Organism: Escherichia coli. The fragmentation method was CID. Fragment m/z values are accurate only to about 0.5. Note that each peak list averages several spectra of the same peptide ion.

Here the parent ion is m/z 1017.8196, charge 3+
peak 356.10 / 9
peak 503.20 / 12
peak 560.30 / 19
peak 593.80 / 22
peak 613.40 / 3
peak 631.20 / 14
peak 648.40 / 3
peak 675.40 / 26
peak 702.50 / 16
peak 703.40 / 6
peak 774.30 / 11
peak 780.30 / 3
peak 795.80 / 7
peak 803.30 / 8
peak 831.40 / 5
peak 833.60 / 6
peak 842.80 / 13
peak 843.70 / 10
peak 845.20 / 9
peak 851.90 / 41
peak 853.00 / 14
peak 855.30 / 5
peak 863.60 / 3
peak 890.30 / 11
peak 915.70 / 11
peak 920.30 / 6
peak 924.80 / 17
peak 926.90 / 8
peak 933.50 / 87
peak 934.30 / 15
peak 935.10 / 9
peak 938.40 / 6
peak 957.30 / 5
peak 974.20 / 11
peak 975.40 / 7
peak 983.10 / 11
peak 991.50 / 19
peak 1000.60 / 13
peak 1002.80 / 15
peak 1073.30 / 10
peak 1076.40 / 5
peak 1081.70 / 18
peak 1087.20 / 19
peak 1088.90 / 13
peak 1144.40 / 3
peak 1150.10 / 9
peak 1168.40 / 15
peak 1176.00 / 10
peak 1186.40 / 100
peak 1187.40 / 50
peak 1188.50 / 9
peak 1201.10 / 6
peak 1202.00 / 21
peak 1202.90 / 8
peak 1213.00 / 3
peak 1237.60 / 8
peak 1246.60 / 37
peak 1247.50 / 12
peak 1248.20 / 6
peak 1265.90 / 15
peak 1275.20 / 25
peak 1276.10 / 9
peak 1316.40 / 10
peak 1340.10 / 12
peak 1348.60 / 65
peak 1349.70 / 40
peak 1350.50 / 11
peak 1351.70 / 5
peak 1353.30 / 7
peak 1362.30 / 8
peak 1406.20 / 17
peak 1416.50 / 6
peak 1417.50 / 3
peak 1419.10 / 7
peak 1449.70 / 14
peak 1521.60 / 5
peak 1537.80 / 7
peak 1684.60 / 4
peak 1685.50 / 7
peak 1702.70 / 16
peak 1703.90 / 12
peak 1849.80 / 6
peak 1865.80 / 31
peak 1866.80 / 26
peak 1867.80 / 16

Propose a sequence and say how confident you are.
SQLPSNFAELNNTGSAAYPAGASTAAGFLSH - confident, 99%

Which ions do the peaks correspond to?
y3 (356.10), y4 (503.20), y5 (560.30), y13++ (593.80), y6-H2O (613.40), y6 (631.20), y14++ (675.40), y7 (702.50), y7 iso1 (703.40), b7 (774.30), y8 (803.30), b17-H2O++ (842.80), b8 (845.20), b17++ (851.90), y9 (890.30), b18++ (933.50), b9-NH3 (957.30), y21++ (983.10), y11-H2O (1000.60), b22++ (1081.70), b24++ (1176.00), y13 (1186.40), y13 iso1 (1187.40), b25-H2O++ (1202.00), y25++ (1213.00), b26-H2O++ (1237.60), b26++ (1246.60), b27++ (1275.20), b28++ (1348.60), y28-H2O++ (1353.30), y28++ (1362.30), b13 (1416.50), b13 iso1 (1417.50), b17 (1702.70), b18 (1865.80), b18 iso1 (1866.80)

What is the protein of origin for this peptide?
Peptidase B (pepB, P37095), residues 353 to 383.

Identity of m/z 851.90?
Identity of m/z 851.90: b17++ - the first 17 residues (SQLPSNFAELNNTGSAA), charge 2+.